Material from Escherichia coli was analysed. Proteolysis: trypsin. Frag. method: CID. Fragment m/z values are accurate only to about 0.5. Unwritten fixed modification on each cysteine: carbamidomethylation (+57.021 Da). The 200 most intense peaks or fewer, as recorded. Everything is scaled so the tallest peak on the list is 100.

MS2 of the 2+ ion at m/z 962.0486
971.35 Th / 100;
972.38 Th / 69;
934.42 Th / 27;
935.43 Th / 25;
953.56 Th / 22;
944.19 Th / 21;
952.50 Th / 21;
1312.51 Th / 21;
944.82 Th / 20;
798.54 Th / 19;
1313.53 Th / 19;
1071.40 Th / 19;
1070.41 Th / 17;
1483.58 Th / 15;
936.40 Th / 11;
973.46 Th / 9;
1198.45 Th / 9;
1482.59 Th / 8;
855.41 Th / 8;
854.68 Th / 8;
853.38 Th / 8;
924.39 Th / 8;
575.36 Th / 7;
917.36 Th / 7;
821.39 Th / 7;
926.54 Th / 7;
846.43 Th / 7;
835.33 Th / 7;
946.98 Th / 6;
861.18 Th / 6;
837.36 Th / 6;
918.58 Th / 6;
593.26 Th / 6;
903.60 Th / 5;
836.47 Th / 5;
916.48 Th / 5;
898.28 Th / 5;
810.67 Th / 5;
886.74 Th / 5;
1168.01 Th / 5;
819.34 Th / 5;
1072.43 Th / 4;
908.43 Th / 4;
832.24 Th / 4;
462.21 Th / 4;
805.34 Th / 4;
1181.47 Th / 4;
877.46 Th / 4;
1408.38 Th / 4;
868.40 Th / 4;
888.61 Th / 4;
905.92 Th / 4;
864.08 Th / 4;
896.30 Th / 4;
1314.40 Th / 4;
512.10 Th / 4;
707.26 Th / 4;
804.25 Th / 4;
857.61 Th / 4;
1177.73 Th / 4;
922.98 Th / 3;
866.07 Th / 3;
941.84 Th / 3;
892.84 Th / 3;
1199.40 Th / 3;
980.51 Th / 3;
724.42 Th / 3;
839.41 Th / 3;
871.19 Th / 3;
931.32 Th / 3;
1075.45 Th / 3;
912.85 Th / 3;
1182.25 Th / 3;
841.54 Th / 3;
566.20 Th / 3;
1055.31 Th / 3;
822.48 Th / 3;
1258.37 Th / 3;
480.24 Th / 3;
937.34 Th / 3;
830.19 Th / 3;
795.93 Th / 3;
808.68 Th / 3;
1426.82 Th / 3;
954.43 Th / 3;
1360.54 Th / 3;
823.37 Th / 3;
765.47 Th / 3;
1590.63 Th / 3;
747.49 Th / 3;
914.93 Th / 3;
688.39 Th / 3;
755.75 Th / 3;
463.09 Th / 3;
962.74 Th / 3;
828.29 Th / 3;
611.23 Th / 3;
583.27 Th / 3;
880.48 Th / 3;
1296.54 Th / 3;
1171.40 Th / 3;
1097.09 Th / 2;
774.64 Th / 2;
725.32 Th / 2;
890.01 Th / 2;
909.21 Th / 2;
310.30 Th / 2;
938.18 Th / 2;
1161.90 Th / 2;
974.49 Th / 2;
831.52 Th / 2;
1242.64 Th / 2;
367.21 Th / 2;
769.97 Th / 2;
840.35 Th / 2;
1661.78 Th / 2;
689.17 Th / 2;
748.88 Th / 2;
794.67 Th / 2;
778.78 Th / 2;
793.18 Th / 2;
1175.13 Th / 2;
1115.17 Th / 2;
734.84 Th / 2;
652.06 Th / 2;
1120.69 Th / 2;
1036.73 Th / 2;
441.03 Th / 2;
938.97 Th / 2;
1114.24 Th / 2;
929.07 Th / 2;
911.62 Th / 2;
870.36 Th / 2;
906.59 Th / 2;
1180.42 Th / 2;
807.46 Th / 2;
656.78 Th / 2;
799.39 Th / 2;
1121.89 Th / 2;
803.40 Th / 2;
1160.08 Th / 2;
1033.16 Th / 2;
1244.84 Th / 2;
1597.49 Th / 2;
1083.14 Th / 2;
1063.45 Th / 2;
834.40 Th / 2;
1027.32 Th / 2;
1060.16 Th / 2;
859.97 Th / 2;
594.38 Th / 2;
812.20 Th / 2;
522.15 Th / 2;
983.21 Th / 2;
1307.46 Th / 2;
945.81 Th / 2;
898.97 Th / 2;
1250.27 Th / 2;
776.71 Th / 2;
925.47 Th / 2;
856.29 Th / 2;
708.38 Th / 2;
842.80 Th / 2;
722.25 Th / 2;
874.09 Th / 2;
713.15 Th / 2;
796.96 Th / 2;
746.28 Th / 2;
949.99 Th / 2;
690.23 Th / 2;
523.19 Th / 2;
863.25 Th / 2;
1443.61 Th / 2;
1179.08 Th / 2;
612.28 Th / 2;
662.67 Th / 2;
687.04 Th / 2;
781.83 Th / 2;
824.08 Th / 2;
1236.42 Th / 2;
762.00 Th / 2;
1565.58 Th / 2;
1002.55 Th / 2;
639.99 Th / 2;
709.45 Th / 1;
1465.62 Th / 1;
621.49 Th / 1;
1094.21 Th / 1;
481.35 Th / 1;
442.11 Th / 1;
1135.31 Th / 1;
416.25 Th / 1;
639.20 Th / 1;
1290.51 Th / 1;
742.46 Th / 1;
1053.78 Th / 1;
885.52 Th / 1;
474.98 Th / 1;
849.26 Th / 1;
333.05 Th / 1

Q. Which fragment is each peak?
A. [(462.21, "y4"), (688.39, "y6 +LI"), (971.35, "y9 +PAD"), (1070.41, "y10 +V"), (1198.45, "y11 +Q"), (1312.51, "y12 +N"), (1482.59, "y14 +GI"), (798.54, "y15^2 +L"), (855.41, "y16^2 +I"), (611.23, "b6"), (725.32, "b7 +N"), (853.38, "b8 +Q"), (952.50, "b9 +V"), (1661.78, "b16"), (1181.47, "y11-17"), (480.24, "b5-18"), (593.26, "b6-18"), (707.26, "b7-18"), (835.33, "b8-18"), (934.42, "b9-18"), (583.27, "a6"), (594.38, "b6-18 13C"), (708.38, "b7-18 13C"), (972.38, "y9 13C"), (1199.40, "y11 13C"), (1313.53, "y12 13C")]

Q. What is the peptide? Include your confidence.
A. LTILGINQVPADLIEASR 99%

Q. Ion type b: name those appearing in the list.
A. b6, b7, b8, b9 and b16.

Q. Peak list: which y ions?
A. y4, y6, y9, y10, y11, y12, y14, y15 and y16.